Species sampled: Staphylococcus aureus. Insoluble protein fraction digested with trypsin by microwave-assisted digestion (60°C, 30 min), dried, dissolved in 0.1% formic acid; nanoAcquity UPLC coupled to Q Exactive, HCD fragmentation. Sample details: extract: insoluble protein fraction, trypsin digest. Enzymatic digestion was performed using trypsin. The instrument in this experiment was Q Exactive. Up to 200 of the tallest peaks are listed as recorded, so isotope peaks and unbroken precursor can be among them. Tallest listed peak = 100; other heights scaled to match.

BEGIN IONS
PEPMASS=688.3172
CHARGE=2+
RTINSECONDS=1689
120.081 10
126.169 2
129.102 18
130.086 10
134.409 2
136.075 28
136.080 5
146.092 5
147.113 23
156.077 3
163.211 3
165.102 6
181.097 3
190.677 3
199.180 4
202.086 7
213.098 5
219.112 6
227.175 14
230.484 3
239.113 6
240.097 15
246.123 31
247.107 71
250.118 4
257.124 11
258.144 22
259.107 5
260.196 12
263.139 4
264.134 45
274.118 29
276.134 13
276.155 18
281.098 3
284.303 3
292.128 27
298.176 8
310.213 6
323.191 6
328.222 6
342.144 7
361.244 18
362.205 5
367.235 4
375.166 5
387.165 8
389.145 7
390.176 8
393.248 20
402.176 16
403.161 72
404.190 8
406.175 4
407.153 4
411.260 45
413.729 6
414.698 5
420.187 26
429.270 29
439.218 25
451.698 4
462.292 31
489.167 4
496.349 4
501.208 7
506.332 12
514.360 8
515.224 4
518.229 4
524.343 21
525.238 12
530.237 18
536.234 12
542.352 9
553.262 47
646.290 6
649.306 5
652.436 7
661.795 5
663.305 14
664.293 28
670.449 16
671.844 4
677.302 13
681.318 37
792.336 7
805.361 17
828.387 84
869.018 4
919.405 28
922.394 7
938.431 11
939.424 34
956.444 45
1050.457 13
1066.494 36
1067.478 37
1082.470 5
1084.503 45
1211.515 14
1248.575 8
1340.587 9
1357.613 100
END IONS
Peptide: QYQQFQNYEK - very strong
Error: -0.4 ppm; Explained intensity: 57%; Backbone bonds with an ion: 8 of 9; Neutral mass: 1374.620 Da
Peak assignments:
* 120.081 = immonium F
* 129.102 = y1-H2O
* 130.086 = y1-NH3
* 136.075 = immonium Y
* 147.113 = y1
* 257.124 = int(QQ)
* 258.144 = y2-H2O
* 264.134 = a2
* 274.118 = b2-H2O
* 276.134 = int(QF)
* 276.155 = y2
* 292.128 = b2
* 389.145 = int(NYE-H2O)
* 390.176 = int(FQN)
* 402.176 = b3-H2O
* 403.161 = b3-NH3
* 404.190 = int(QQF)
* 407.153 = int(NYE)
* 414.698 = y6++
* 420.187 = b3
* 439.218 = y3
* 530.237 = b4-H2O
* 536.234 = y4-NH3
* 553.262 = y4
* 663.305 = y5-H2O
* 664.293 = y5-NH3
* 677.302 = b5-H2O
* 681.318 = y5
* 805.361 = b6-H2O
* 828.387 = y6
* 919.405 = b7-H2O
* 938.431 = y7-H2O
* 939.424 = y7-NH3
* 956.444 = y7
* 1066.494 = y8-H2O
* 1067.478 = y8-NH3
* 1082.470 = b8-H2O
* 1084.503 = y8
* 1211.515 = b9-H2O